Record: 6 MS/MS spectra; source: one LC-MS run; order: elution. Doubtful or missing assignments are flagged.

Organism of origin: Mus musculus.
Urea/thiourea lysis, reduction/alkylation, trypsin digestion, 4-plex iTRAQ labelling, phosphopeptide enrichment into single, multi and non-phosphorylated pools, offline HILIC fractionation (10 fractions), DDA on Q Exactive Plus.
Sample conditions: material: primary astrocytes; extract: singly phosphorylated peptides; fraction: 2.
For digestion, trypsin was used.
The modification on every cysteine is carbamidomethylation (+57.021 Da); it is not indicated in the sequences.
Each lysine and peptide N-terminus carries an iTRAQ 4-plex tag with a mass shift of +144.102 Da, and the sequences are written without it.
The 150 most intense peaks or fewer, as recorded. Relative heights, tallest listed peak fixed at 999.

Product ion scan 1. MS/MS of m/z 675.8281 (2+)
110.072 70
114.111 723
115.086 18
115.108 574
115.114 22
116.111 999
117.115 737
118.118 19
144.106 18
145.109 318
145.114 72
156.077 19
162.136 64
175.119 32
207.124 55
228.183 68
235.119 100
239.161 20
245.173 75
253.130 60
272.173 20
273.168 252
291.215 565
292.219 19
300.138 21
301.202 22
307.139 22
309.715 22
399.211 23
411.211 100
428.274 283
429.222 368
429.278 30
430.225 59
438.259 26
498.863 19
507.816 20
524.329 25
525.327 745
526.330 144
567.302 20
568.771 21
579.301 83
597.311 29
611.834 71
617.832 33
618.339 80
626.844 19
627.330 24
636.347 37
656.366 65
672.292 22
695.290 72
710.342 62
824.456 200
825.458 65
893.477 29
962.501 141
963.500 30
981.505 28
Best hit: QSS(+79.97)PAMPHK
Confidence in the match: fairly high, 90%
Next best: QS(+79.97)SPAMPHK (very low, 5%)
Modified residues: phosphorylation on S3 | Matched intensity: 83% | Backbone bonds with an ion: 6 of 8 | Protein match: Traf2 and NCK-interacting protein kinase (Tnik, P83510) | Position in protein: 517-525 | Neutral mass: 1349.642 Da
Fragment assignments for the leading candidate:
ion	m/z
H immonium	110.072
tag reporter	114.111
tag reporter	115.108
tag reporter	115.114
tag reporter	116.111
tag reporter	117.115
tag reporter M+1	118.118
whole tag	145.109
PH-CO internal	207.124
PH internal	235.119
a_1	245.173
b_1	273.168
y_1	291.215
y_1 M+1	292.219
PAM internal	300.138
y_2	428.274
b_3-H3PO4	429.222
y_2 M+1	429.278
b_3-H3PO4 M+1	430.225
y_3	525.327
y_3 M+1	526.330
b_5-H3PO4	597.311
precursor-H3PO4++	626.844
y_4	656.366
b_5	695.290
y_6	824.456
y_6 M+1	825.458
y_7-H3PO4	893.477

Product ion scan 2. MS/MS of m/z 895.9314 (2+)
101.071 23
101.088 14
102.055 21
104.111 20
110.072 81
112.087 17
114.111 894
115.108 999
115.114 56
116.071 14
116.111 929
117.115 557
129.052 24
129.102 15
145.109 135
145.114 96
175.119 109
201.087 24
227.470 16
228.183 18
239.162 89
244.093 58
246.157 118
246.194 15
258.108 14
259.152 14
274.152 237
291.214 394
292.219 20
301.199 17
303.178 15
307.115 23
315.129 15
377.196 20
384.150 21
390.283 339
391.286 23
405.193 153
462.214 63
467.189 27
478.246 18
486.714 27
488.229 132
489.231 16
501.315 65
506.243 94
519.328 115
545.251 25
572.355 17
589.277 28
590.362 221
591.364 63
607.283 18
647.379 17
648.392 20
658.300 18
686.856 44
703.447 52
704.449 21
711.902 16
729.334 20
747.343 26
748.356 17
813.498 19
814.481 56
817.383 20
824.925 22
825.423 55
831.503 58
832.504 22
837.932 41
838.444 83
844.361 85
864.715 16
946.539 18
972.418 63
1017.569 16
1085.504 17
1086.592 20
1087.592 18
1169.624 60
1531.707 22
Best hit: EMTTS(+79.97)ADQIAEVK
Confidence in the match: high, 98%
Next best: none
Modified residues: phosphorylation on S5 | Matched intensity: 81% | Backbone bonds with an ion: 12 of 12 | Protein match: Protein phosphatase Slingshot homolog 2 (Ssh2, Q5SW75) | Position in protein: 483-495 | Neutral mass: 1789.848 Da
Fragment assignments:
ion	m/z
Q immonium	101.071
E immonium	102.055
tag reporter	114.111
tag reporter	115.108
tag reporter	115.114
tag reporter	116.111
tag reporter	117.115
whole tag	145.109
AE internal	201.087
DQ internal	244.093
a_1	246.157
b_1	274.152
y_1	291.214
y_1 M+1	292.219
ADQ internal	315.129
a_2	377.196
y_2	390.283
y_2 M+1	391.286
b_2	405.193
a_3	478.246
b_3-H2O	488.229
b_3-H2O M+1	489.231
y_3-H2O	501.315
b_3	506.243
y_3	519.328
y_4-H2O	572.355
b_4-H2O	589.277
y_4	590.362
y_4 M+1	591.364
b_4	607.283
y_5	703.447
y_5 M+1	704.449
b_6-H3PO4	747.343
y_6-H2O	813.498
y_6-NH3	814.481
y_6	831.503
y_6 M+1	832.504
y_7	946.539
y_8	1017.569
y_9-H3PO4	1086.592
y_9-H3PO4 M+1	1087.592

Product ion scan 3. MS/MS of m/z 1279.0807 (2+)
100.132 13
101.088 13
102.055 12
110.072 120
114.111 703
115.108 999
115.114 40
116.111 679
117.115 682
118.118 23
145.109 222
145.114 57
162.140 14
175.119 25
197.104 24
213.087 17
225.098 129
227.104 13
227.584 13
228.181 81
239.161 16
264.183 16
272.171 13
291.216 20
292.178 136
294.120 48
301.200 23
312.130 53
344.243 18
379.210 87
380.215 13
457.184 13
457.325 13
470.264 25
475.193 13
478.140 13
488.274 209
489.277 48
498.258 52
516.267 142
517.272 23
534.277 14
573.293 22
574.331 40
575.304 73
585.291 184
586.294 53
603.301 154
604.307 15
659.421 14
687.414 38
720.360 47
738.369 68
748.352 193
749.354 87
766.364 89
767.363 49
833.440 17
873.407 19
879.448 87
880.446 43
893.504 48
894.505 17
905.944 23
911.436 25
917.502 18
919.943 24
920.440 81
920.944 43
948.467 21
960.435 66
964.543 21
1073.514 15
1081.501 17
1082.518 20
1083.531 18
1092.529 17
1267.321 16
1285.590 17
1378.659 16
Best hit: FSHSYLSDS(+79.97)DTEAKLTETSA
Confidence in the match: medium, 70%
Next best: FSHSYLSDSDT(+79.97)EAKLTETSA (very low, 15%); FSHSYLS(+79.97)DSDTEAKLTETSA (very low, 10%)
Protein match: Unconventional myosin-XVIIIa (Myo18a, Q9JMH9) | Position in protein: 2031-2050 | Neutral mass: 2556.147 Da
Fragment assignments for the leading candidate:
ion	m/z
E immonium	102.055
H immonium	110.072
tag reporter	114.111
tag reporter	115.108
tag reporter	115.114
tag reporter	116.111
tag reporter	117.115
tag reporter M+1	118.118
whole tag	145.109
SH-CO internal	197.104
SH internal	225.098
a_1	264.183
b_1	292.178
SHS-H2O internal	294.120
SHS internal	312.130
AK internal	344.243
b_2	379.210
b_2 M+1	380.215
AKL internal	457.325
SHSY internal	475.193
a_3	488.274
a_3 M+1	489.277
b_3-H2O	498.258
b_3	516.267
b_3 M+1	517.272
TEAK internal	574.331
a_4	575.304
b_4-H2O	585.291
b_4-H2O M+1	586.294
b_4	603.301
b_4 M+1	604.307
a_5	738.369
b_5-H2O	748.352
b_5-H2O M+1	749.354
b_5	766.364
b_5 M+1	767.363
b_6	879.448
b_6 M+1	880.446
y_7	893.504
y_7 M+1	894.505
b_14-H3PO4++	919.943
b_7-H2O	948.467
y_8	964.543
b_8	1081.501

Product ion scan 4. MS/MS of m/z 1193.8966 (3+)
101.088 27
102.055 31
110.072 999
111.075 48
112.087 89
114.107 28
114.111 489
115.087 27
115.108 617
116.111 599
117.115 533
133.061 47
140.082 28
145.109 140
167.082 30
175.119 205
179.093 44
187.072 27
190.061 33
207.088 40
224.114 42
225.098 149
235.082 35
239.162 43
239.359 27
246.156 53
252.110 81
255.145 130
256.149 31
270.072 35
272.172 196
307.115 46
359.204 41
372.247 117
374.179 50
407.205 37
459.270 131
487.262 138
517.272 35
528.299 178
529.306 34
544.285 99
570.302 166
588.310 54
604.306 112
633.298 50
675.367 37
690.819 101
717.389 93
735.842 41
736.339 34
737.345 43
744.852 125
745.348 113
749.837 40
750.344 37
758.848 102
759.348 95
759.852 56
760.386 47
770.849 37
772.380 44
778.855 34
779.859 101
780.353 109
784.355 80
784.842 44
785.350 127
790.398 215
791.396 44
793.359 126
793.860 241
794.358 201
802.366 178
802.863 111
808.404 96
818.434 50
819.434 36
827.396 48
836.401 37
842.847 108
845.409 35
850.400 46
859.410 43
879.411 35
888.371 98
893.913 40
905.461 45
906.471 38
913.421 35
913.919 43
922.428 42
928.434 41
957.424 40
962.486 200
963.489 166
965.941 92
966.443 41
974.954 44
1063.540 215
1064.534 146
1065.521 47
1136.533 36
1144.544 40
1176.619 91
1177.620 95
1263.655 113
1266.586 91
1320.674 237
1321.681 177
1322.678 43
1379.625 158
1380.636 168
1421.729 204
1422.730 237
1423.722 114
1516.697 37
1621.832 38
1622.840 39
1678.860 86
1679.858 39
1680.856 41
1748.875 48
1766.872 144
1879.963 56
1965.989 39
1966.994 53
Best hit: ARSS(+79.97)FDSSTAENHSLSGSLTGSLTGSTLSSASPR
Confidence in the match: low, 60%
Next best: ARS(+79.97)SFDSSTAENHSLSGSLTGSLTGSTLSSASPR (very low, 30%); ARSSFDS(+79.97)STAENHSLSGSLTGSLTGSTLSSASPR (very low, 5%)
Protein match: 5'-AMP-activated protein kinase catalytic subunit alpha-2 (Prkaa2, Q8BRK8) | Position in protein: 498-531 | Neutral mass: 3578.668 Da
Fragment assignments for the leading candidate:
ion	m/z
E immonium	102.055
H immonium	110.072
H immonium M+1	111.075
R-NH3 immonium	112.087
tag reporter	114.107
tag reporter	114.111
tag reporter	115.108
tag reporter	116.111
tag reporter	117.115
whole tag	145.109
y_1	175.119
HS-H2O internal	207.088
NH-CO internal	224.114
HS internal	225.098
NH internal	252.110
y_2-NH3	255.145
y_2-NH3 M+1	256.149
y_2	272.172
y_3	359.204
b_2	372.247
y_5	517.272
b_4-H3PO4	528.299
b_4-H3PO4 M+1	529.306
y_6	604.306
b_11-H3PO4++	633.298
b_5-H3PO4	675.367
y_7	717.389
b_13-H3PO4++	758.848
b_13-H3PO4++ M+1	759.348
b_13-H3PO4++ M+2	759.852
b_6-H3PO4	790.398
b_6-H3PO4 M+1	791.396
b_14-H3PO4++	802.366
b_14-H3PO4++ M+1	802.863
y_8	818.434
y_8 M+1	819.434
b_14-NH3++	842.847
b_6	888.371
y_9	905.461
y_9 M+1	906.471
y_10	962.486
y_10 M+1	963.489
y_11	1063.540
y_11 M+1	1064.534
b_9-H3PO4	1065.521
b_10-H3PO4	1136.533
y_12	1176.619
y_12 M+1	1177.620
y_13	1263.655
y_14	1320.674
y_14 M+1	1321.681
y_14 M+2	1322.678
b_12-H3PO4	1379.625
b_12-H3PO4 M+1	1380.636
y_15	1421.729
y_15 M+1	1422.730
y_15 M+2	1423.722
b_13-H3PO4	1516.697
y_17	1621.832
y_17 M+1	1622.840
y_18	1678.860
y_18 M+1	1679.858
y_18 M+2	1680.856
y_19-NH3	1748.875
y_21	1965.989
y_21 M+1	1966.994

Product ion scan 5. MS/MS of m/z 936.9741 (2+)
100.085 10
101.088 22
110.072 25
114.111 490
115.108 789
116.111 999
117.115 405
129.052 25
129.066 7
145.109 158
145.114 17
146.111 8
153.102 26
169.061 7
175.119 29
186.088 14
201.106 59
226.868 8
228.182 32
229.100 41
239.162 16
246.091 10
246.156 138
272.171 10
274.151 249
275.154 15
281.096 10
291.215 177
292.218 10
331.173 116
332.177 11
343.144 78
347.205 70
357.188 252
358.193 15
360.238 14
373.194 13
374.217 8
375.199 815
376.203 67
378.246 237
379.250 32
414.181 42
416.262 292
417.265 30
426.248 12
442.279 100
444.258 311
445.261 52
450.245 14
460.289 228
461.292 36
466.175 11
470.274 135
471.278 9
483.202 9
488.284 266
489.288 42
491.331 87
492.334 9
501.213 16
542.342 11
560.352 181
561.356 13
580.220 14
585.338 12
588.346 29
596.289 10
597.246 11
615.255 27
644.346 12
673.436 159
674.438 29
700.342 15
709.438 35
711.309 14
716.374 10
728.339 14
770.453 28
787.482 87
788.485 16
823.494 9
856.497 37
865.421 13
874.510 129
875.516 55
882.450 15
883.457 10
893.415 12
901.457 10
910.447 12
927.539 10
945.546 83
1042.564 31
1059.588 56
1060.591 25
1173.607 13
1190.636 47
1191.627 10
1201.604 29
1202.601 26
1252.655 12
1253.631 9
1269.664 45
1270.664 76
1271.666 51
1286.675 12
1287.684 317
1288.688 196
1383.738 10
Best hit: ETIPMNASNLS(+79.97)LSK
Confidence in the match: high, 99%
Next best: none
Modified residues: phosphorylation on S11 | Matched intensity: 80% | Backbone bonds with an ion: 9 of 13 | Protein match: Tumor necrosis factor receptor superfamily member 6 (Fas, P25446) | Position in protein: 210-223 | Neutral mass: 1871.934 Da
Fragment assignments:
ion	m/z
tag reporter	114.111
tag reporter	115.108
tag reporter	116.111
tag reporter	117.115
whole tag	145.109
whole tag M+1	146.111
NA internal	186.088
PM-CO internal	201.106
PM internal	229.100
MN internal	246.091
a_1	246.156
b_1	274.151
b_1 M+1	275.154
y_1	291.215
y_1 M+1	292.218
PMN internal	343.144
a_2	347.205
b_2-H2O	357.188
b_2-H2O M+1	358.193
y_2-H2O	360.238
b_2	375.199
b_2 M+1	376.203
y_2	378.246
y_2 M+1	379.250
PMNA internal	414.181
a_3	460.289
a_3 M+1	461.292
b_3-H2O	470.274
b_3-H2O M+1	471.278
b_3	488.284
b_3 M+1	489.288
y_3	491.331
y_3 M+1	492.334
PMNAS internal	501.213
y_4-H3PO4	560.352
y_4-H3PO4 M+1	561.356
b_4	585.338
PMNASN internal	615.255
y_11-H3PO4++	644.346
y_5-H3PO4	673.436
y_5-H3PO4 M+1	674.438
b_5	716.374
y_6-H3PO4	787.482
y_6-H3PO4 M+1	788.485
y_7-H3PO4	874.510
y_7-H3PO4 M+1	875.516
b_7	901.457
y_8-H3PO4	945.546
y_9-H3PO4	1059.588
y_9-H3PO4 M+1	1060.591
y_10-H3PO4	1190.636
y_11-H3PO4	1287.684
y_11-H3PO4 M+1	1288.688

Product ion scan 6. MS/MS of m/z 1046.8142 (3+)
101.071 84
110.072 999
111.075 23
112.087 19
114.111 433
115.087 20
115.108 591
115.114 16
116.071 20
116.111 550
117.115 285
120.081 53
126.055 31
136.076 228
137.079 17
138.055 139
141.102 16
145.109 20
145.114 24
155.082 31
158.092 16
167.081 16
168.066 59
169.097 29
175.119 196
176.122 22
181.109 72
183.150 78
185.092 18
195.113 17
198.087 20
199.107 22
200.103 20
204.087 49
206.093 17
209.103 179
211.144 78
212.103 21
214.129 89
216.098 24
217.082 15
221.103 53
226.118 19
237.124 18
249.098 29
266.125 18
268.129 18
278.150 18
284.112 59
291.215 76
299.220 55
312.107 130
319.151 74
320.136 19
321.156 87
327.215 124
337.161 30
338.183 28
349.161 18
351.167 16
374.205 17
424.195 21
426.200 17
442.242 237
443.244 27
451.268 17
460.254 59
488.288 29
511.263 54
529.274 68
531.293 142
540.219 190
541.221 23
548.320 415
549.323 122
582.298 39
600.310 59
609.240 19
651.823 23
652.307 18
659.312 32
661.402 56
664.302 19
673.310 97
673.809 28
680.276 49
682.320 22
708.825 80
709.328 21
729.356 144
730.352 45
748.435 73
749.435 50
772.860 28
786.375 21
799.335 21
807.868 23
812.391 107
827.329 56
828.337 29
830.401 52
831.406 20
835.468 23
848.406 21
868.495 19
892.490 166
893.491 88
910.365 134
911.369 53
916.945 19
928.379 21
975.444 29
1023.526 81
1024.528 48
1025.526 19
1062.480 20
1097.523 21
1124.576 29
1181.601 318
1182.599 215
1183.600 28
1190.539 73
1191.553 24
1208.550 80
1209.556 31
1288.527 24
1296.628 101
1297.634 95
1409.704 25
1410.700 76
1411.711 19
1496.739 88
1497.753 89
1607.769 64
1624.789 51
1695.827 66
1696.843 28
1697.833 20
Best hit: S(+79.97)LDSAETYSQHAQSLDGTMGSSIPLYR
Confidence in the match: high, 99%
Next best: none
Modified residues: phosphorylation on S1 | Matched intensity: 83% | Backbone bonds with an ion: 21 of 26 | Protein match: Sorbin and SH3 domain-containing protein 2 (Sorbs2, Q3UTJ2) | Position in protein: 130-156 | Neutral mass: 3137.421 Da
Fragment assignments:
ion	m/z
Q immonium	101.071
H immonium	110.072
H immonium M+1	111.075
R-NH3 immonium	112.087
tag reporter	114.111
tag reporter	115.108
tag reporter	115.114
tag reporter	116.111
tag reporter	117.115
Y immonium	136.076
Y immonium M+1	137.079
whole tag	145.109
y_1-NH3	158.092
y_1	175.119
y_1 M+1	176.122
HA-CO internal	181.109
IP-CO internal	183.150
SQ-H2O internal	198.087
AQ internal	200.103
HA internal	209.103
IP internal	211.144
SQ internal	216.098
QH internal	266.125
a_1	284.112
b_1	312.107
y_2-NH3	321.156
b_2-H3PO4	327.215
QHA internal	337.161
y_2	338.183
PLY internal	374.205
SQHA internal	424.195
b_3-H3PO4	442.242
b_3-H3PO4 M+1	443.244
y_3	451.268
b_4-H3PO4	529.274
y_4-NH3	531.293
b_3	540.219
b_3 M+1	541.221
y_4	548.320
y_4 M+1	549.323
y_11-H2O++	582.298
b_5-H3PO4	600.310
b_4-H2O	609.240
y_5	661.402
b_11-H3PO4++	673.310
b_11-H3PO4++ M+1	673.809
b_5-H2O	680.276
b_12-H3PO4++	708.825
b_12-H3PO4++ M+1	709.328
b_6-H3PO4	729.356
y_6	748.435
y_6 M+1	749.435
b_13-H3PO4++	772.860
a_6	799.335
b_6	827.329
b_6 M+1	828.337
b_7-H3PO4	830.401
b_7-H3PO4 M+1	831.406
y_7	835.468
y_8	892.490
y_8 M+1	893.491
b_7-H2O	910.365
b_7-H2O M+1	911.369
y_17++	916.945
b_7	928.379
y_9	1023.526
y_9 M+1	1024.528
y_9 M+2	1025.526
y_20-NH3++	1097.523
y_10	1124.576
y_11	1181.601
y_11 M+1	1182.599
y_11 M+2	1183.600
b_22-H3PO4++	1190.539
b_10-H3PO4	1208.550
b_10-H3PO4 M+1	1209.556
b_10-H2O	1288.527
y_12	1296.628
y_12 M+1	1297.634
y_13	1409.704
y_14	1496.739
y_14 M+1	1497.753
y_15-NH3	1607.769
y_15	1624.789
y_16	1695.827
y_16 M+1	1696.843
y_16 M+2	1697.833